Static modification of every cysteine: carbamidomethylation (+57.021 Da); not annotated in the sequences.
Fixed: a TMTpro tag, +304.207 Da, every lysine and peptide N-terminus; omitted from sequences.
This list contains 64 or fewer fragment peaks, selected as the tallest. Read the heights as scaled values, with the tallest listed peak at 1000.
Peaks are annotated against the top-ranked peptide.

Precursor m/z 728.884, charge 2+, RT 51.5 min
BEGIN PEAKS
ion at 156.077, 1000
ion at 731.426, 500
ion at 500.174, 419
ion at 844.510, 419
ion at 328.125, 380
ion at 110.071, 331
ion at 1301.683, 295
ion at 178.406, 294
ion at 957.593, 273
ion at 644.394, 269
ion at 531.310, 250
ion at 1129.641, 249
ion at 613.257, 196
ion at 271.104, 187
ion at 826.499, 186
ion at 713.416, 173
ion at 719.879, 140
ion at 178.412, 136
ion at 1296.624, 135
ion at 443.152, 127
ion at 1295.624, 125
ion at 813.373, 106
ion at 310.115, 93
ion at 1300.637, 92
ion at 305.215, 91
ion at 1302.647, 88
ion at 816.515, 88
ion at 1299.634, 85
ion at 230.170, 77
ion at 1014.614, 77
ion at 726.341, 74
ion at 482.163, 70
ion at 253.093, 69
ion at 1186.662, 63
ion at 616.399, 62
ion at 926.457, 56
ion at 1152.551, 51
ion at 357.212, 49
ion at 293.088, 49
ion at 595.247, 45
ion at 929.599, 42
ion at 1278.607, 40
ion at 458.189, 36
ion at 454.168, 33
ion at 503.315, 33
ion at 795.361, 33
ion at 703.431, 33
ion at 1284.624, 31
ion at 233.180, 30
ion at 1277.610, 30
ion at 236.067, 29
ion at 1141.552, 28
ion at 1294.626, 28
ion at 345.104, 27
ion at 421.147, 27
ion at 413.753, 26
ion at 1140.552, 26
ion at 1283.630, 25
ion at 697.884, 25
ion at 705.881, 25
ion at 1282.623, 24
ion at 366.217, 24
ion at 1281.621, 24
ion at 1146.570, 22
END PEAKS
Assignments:
- immonium H, 110.07
- y1, 156.08
- y2-H2O, 253.09
- y2, 271.10
- cleaved tag, 305.22
- y3-H2O, 310.12
- y3, 328.13
- int(GDGD), 345.10
- y4, 443.15
- y5-H2O, 482.16
- y5, 500.17
- a2, 503.32
- b2, 531.31
- y6-H2O, 595.25
- y6, 613.26
- a3, 616.40
- b3, 644.39
- a4, 703.43
- b4-H2O, 713.42
- prec-H2O++, 719.88
- y7, 726.34
- b4, 731.43
- y8-H2O, 795.36
- y8, 813.37
- a5, 816.52
- b5-H2O, 826.50
- b5, 844.51
- y9, 926.46
- a6, 929.60
- b6, 957.59
- b7, 1014.61
- b8, 1129.64
- b9, 1186.66
- b10, 1301.68
Sequence: PELSLLGDGDH
Reliability: almost certain
Mods: only the fixed ones; Calculated monoisotopic mass: 1455.7530 Da; Intensity explained: 79%; Backbone bonds with an ion: 9 of 10; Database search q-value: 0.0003; Protein match: Isoamyl acetate-hydrolyzing esterase 1 homolog (IAH1, Q2TAA2); Protein positions: 238-248; Protein's organism: Homo sapiens

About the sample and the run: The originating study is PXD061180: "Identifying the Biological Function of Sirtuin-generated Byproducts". The analysed material came from Homo sapiens. Protein digestion was performed with trypsin. Recorded with HCD fragmentation (instrument: Orbitrap Fusion Lumos).